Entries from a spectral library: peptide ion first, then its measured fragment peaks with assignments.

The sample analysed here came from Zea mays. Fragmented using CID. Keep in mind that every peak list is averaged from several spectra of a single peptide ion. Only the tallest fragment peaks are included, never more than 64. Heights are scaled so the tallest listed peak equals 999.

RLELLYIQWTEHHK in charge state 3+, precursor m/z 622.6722
x = 419.198 | y = 58 | id = y6^2
x = 421.224 | y = 89 | id = y3
x = 474.220 | y = 57 | id = y7-18^2
x = 474.715 | y = 93 | id = y7-17^2
x = 483.229 | y = 82 | id = y7^2
x = 512.312 | y = 181 | id = b4
x = 539.767 | y = 73 | id = y8^2
x = 550.263 | y = 122 | id = y4
x = 589.357 | y = 137
x = 597.400 | y = 92 | id = a5
x = 613.325 | y = 195
x = 616.989 | y = 110 | id = precursor-17^3
x = 625.394 | y = 755 | id = b5
x = 633.299 | y = 62 | id = y5-18
x = 650.823 | y = 123
x = 651.310 | y = 440 | id = y5
x = 691.289 | y = 61
x = 760.460 | y = 148 | id = a6
x = 788.455 | y = 999 | id = b6
x = 792.412 | y = 43
x = 819.372 | y = 109 | id = y6-18
x = 837.389 | y = 583 | id = y6
x = 873.543 | y = 92 | id = a7
x = 901.537 | y = 369 | id = b7
x = 947.432 | y = 77 | id = y7-18
x = 948.423 | y = 183 | id = y7-17
x = 952.536 | y = 119
x = 965.445 | y = 286 | id = y7
x = 1029.597 | y = 179 | id = b8
x = 1078.532 | y = 95 | id = y8
Reliability: confident, 99%

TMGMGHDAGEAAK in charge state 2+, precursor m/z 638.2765
x = 233.093 | y = 85 | id = b2
x = 289.184 | y = 202 | id = y3
x = 291.112 | y = 306
x = 310.116 | y = 98 | id = GHD internal
x = 375.148 | y = 69
x = 399.680 | y = 220 | id = y8^2
x = 400.216 | y = 78 | id = y4-18
x = 418.206 | y = 99
x = 428.198 | y = 133 | id = y9^2
x = 428.691 | y = 122
x = 439.225 | y = 66
x = 471.173 | y = 72
x = 474.267 | y = 87
x = 475.246 | y = 210 | id = y5
x = 493.717 | y = 165 | id = y10^2
x = 498.161 | y = 95
x = 522.223 | y = 999 | id = y11^2
x = 522.732 | y = 271 | id = y11^2 13C
x = 540.183 | y = 120
x = 546.275 | y = 529 | id = y6
x = 547.290 | y = 104
x = 555.716 | y = 263
x = 587.747 | y = 449 | id = y12^2
x = 610.245 | y = 131
x = 611.747 | y = 191
x = 615.239 | y = 303 | id = b6
x = 620.232 | y = 58
x = 626.232 | y = 192
x = 629.214 | y = 60
x = 629.765 | y = 304 | id = precursor-17^2
x = 630.759 | y = 135
x = 654.272 | y = 145
x = 661.306 | y = 339 | id = y7
x = 712.232 | y = 114 | id = b7-18
x = 728.296 | y = 70
x = 730.252 | y = 294 | id = b7
x = 731.242 | y = 81
x = 738.250 | y = 110
x = 766.250 | y = 111
x = 779.319 | y = 111
x = 782.352 | y = 122
x = 798.371 | y = 263 | id = y8
x = 842.313 | y = 72
x = 855.376 | y = 834 | id = y9
x = 856.391 | y = 319 | id = y9 13C
x = 857.383 | y = 196 | id = y9 13C2
x = 858.322 | y = 134 | id = b9
x = 886.297 | y = 68
x = 898.334 | y = 91
x = 970.486 | y = 109
x = 986.424 | y = 102 | id = y10
x = 987.358 | y = 80 | id = b10
x = 988.399 | y = 133
x = 990.344 | y = 127
x = 1010.399 | y = 58
x = 1026.429 | y = 104 | id = y11-17
x = 1028.391 | y = 69
x = 1030.396 | y = 68 | id = a11
x = 1031.403 | y = 77 | id = a11 13C
x = 1043.442 | y = 748 | id = y11
x = 1058.400 | y = 270 | id = b11
x = 1059.383 | y = 191
x = 1067.408 | y = 69
x = 1148.422 | y = 132
Reliability: confident, 99%

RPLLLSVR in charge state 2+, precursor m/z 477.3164
x = 324.228 | y = 49 | id = PLL internal
x = 339.241 | y = 40 | id = a3
x = 361.218 | y = 42 | id = y3
x = 393.278 | y = 36
x = 399.259 | y = 48 | id = y7^2
x = 436.305 | y = 26
x = 447.785 | y = 214
x = 452.330 | y = 66 | id = a4
x = 462.801 | y = 50
x = 463.294 | y = 55 | id = b4-17
x = 468.302 | y = 157 | id = precursor-18^2
x = 468.794 | y = 604 | id = precursor-17^2
x = 474.293 | y = 143 | id = y4
x = 480.323 | y = 180 | id = b4
x = 548.385 | y = 54
x = 565.414 | y = 83 | id = a5
x = 587.380 | y = 202 | id = y5
x = 593.403 | y = 194 | id = b5
x = 594.399 | y = 54 | id = b5 13C
x = 604.381 | y = 30
x = 621.391 | y = 56
x = 635.408 | y = 102
x = 637.448 | y = 22
x = 652.441 | y = 123 | id = a6
x = 662.423 | y = 166 | id = b6-18
x = 679.454 | y = 24
x = 680.435 | y = 355 | id = b6
x = 700.460 | y = 238 | id = y6
x = 710.444 | y = 16
x = 711.452 | y = 18
x = 733.496 | y = 57
x = 734.484 | y = 127
x = 751.507 | y = 325 | id = a7
x = 762.478 | y = 48 | id = b7-17
x = 767.502 | y = 41
x = 768.496 | y = 14
x = 779.506 | y = 276 | id = b7
x = 795.496 | y = 23
x = 797.512 | y = 999 | id = y7
x = 877.537 | y = 43
x = 894.565 | y = 277
Reliability: confident, 99%

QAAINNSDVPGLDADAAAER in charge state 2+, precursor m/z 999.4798
x = 271.136 | y = 52 | id = b3
x = 361.072 | y = 46
x = 419.179 | y = 50
x = 454.218 | y = 52 | id = PGLDA internal
x = 457.191 | y = 52
x = 460.239 | y = 65
x = 480.707 | y = 53
x = 496.242 | y = 50
x = 498.261 | y = 161 | id = b5
x = 517.269 | y = 60 | id = y5
x = 530.213 | y = 46
x = 558.305 | y = 49
x = 569.249 | y = 68 | id = PGLDAD internal
x = 595.273 | y = 92 | id = b6-17
x = 598.275 | y = 50
x = 612.306 | y = 55 | id = b6
x = 615.312 | y = 65
x = 633.295 | y = 50
x = 665.292 | y = 50
x = 681.334 | y = 83 | id = b7-18
x = 682.308 | y = 133 | id = b7-17
x = 690.831 | y = 50
x = 697.336 | y = 65
x = 697.369 | y = 60
x = 699.332 | y = 116 | id = b7
x = 703.330 | y = 48 | id = y7
x = 704.331 | y = 92
x = 712.390 | y = 67
x = 717.346 | y = 55
x = 759.358 | y = 59
x = 780.304 | y = 157
x = 786.919 | y = 49
x = 797.333 | y = 127 | id = b8-17
x = 799.355 | y = 47 | id = y16-17^2
x = 800.359 | y = 55
x = 801.923 | y = 220
x = 807.868 | y = 77 | id = y16^2
x = 814.363 | y = 219 | id = b8
x = 818.355 | y = 307 | id = y8
x = 831.902 | y = 66
x = 864.403 | y = 61 | id = y17^2
x = 868.454 | y = 108
x = 879.373 | y = 103
x = 885.438 | y = 69 | id = a9
x = 895.417 | y = 129 | id = b9-18
x = 896.397 | y = 262 | id = b9-17
x = 899.912 | y = 104 | id = y18^2
x = 913.423 | y = 797 | id = b9
x = 934.396 | y = 48
x = 943.925 | y = 50
x = 982.446 | y = 135
x = 986.982 | y = 60
x = 988.456 | y = 71 | id = y10
x = 989.367 | y = 48
x = 990.458 | y = 284 | id = precursor-18^2
x = 990.962 | y = 515 | id = precursor-17^2
x = 1002.982 | y = 51
x = 1003.554 | y = 204
x = 1013.552 | y = 84
x = 1068.484 | y = 66 | id = y11-17
x = 1085.506 | y = 999 | id = y11
x = 1182.583 | y = 50
x = 1184.576 | y = 76 | id = y12
x = 1366.653 | y = 62 | id = b14
Reliability: confident, 99%

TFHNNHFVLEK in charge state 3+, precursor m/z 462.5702
x = 227.174 | y = 191
x = 259.146 | y = 183
x = 276.147 | y = 480 | id = y2
x = 292.119 | y = 151
x = 304.646 | y = 168
x = 316.141 | y = 173
x = 353.156 | y = 279
x = 362.160 | y = 158
x = 376.139 | y = 199
x = 385.173 | y = 228
x = 389.229 | y = 246 | id = y3
x = 401.515 | y = 228
x = 405.750 | y = 260
x = 406.169 | y = 170
x = 407.079 | y = 158
x = 419.155 | y = 172
x = 426.689 | y = 154
x = 435.694 | y = 191
x = 449.695 | y = 350 | id = b7^2
x = 455.226 | y = 173
x = 456.526 | y = 193
x = 464.228 | y = 527
x = 475.210 | y = 496
x = 490.263 | y = 154
x = 491.718 | y = 214
x = 496.245 | y = 185
x = 500.222 | y = 331 | id = b4
x = 500.266 | y = 204
x = 501.251 | y = 191
x = 510.212 | y = 334
x = 524.246 | y = 161
x = 532.304 | y = 664
x = 538.263 | y = 174
x = 547.261 | y = 187 | id = b9-17^2
x = 569.281 | y = 495 | id = y9^2
x = 569.784 | y = 729
x = 579.208 | y = 181
x = 583.247 | y = 174
x = 585.825 | y = 192
x = 597.236 | y = 376 | id = b5-17
x = 606.281 | y = 160
x = 612.279 | y = 324
x = 616.231 | y = 154
x = 624.304 | y = 285
x = 641.368 | y = 270
x = 642.806 | y = 176 | id = y10^2
x = 643.326 | y = 158
x = 646.351 | y = 158
x = 668.266 | y = 999
x = 669.363 | y = 407
x = 689.313 | y = 517
x = 729.368 | y = 160
x = 733.300 | y = 158 | id = b6-18
x = 734.276 | y = 215 | id = b6-17
x = 742.409 | y = 314
x = 749.328 | y = 270
x = 749.337 | y = 330
x = 751.317 | y = 808 | id = b6
x = 753.361 | y = 239
x = 772.427 | y = 178 | id = y6
x = 799.381 | y = 208
x = 834.423 | y = 254
x = 898.399 | y = 211 | id = b7
x = 991.461 | y = 191
Reliability: confident, 99%